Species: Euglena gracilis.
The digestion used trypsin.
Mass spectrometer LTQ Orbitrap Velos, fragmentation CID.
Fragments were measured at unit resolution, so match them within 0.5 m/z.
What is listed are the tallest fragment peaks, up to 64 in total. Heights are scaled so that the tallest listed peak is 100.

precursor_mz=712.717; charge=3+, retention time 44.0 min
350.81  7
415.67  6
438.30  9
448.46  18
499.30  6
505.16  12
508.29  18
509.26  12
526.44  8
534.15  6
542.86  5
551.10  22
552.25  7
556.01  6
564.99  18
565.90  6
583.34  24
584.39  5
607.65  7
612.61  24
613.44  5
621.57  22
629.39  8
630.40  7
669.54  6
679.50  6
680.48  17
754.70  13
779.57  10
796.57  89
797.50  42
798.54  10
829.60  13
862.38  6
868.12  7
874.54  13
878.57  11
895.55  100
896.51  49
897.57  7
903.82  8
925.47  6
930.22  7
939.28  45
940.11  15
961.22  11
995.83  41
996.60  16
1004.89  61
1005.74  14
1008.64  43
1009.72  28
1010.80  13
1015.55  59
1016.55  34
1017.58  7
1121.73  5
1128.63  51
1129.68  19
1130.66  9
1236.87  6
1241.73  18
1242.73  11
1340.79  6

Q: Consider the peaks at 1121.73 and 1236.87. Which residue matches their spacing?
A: The gap equals 115.14 and corresponds to aspartate (D), which has a residue mass of 115.03.

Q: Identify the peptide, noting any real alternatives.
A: KSDANLAEADIIVVNGHEIK
How sure: 0.99

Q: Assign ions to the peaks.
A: 350.81 (b7^2+) | 448.46 (y8^2+) | 508.29 (b10^2+ or y4-H2O) | 526.44 (y4) | 556.01 (b11-H2O^2+) | 564.99 (b11^2+) | 583.34 (y5) | 584.39 (y5 M+1) | 612.61 (b12-H2O^2+) | 621.57 (b12^2+) | 629.39 (b6) | 679.50 (y6-H2O) | 680.48 (y6-NH3) | 754.70 (y14^2+) | 796.57 (y7) | 797.50 (y7 M+1) | 829.60 (b8) | 868.12 (y16^2+) | 874.54 (b17^2+) | 878.57 (y8-NH3) | 895.55 (y8) | 896.51 (y8 M+1) | 903.82 (y17^2+) | 930.22 (b18-H2O^2+) | 939.28 (b18^2+) | 961.22 (y18^2+) | 995.83 (b19^2+) | 1004.89 (y19^2+) | 1008.64 (y9) | 1009.72 (y9 M+1) | 1015.55 (b10) | 1016.55 (b10 M+1) | 1121.73 (y10) | 1128.63 (b11) | 1129.68 (b11 M+1) | 1236.87 (y11) | 1241.73 (b12) | 1242.73 (b12 M+1) | 1340.79 (b13)

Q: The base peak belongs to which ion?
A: m/z 895.55 is assigned as y8, that is, the last 8 residues (VVNGHEIK), charge 1+.

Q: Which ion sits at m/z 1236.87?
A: The peak at m/z 1236.87 is y11: the last 11 residues (DIIVVNGHEIK), charge 1+.

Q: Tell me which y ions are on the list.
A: y4, y5, y7, y8, y9, y10, y11, y14, y16, y17, y18 and y19.

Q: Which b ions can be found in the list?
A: b6, b7, b8, b10, b11, b12, b13, b17, b18 and b19.